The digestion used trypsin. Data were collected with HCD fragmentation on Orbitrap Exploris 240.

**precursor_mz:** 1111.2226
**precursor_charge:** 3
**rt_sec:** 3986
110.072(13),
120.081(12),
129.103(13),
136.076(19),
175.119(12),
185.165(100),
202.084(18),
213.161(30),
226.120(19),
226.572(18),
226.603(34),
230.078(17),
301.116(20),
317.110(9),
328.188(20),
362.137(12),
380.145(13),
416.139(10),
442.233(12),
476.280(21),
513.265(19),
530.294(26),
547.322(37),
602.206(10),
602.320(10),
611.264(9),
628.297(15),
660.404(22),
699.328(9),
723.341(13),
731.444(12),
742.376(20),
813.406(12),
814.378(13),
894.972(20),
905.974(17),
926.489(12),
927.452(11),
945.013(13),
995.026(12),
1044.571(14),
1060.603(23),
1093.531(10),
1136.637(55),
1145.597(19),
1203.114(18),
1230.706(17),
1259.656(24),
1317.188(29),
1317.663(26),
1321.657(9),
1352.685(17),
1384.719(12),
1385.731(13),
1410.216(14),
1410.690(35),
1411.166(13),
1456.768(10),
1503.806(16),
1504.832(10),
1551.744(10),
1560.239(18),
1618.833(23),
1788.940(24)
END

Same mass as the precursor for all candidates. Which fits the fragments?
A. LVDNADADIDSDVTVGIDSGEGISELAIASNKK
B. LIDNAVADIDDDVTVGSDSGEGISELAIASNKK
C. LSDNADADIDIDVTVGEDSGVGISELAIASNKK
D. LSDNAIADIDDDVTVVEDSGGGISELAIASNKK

The answer is A.

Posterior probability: 0.99
Peak assignments: 129.103 (y(1)-H2O), 185.165 (a(2)), 202.084 (internal SN), 213.161 (b(2)), 230.078 (internal DN), 301.116 (internal DNA), 328.188 (b(3)), 442.233 (b(4)), 476.280 (y(4)), 513.265 (b(5)), 530.294 (y(5)-NH3), 547.322 (y(5)), 611.264 (b(6)-NH3), 628.297 (b(6)), 660.404 (y(6)), 699.328 (b(7)), 731.444 (y(7)), 894.972 (y(18)²⁺), 927.452 (b(9)), 995.026 (y(20)²⁺), 1044.571 (y(21)²⁺), 1060.603 (y(10)), 1145.597 (y(23)²⁺), 1203.114 (y(24)²⁺), 1230.706 (y(12)), 1259.656 (y(25)²⁺), 1352.685 (y(27)²⁺), 1410.216 (y(28)²⁺), 1503.806 (y(15)), 1551.744 (y(31)-NH3²⁺), 1560.239 (y(31)²⁺), 1618.833 (y(16)), 1788.940 (y(18))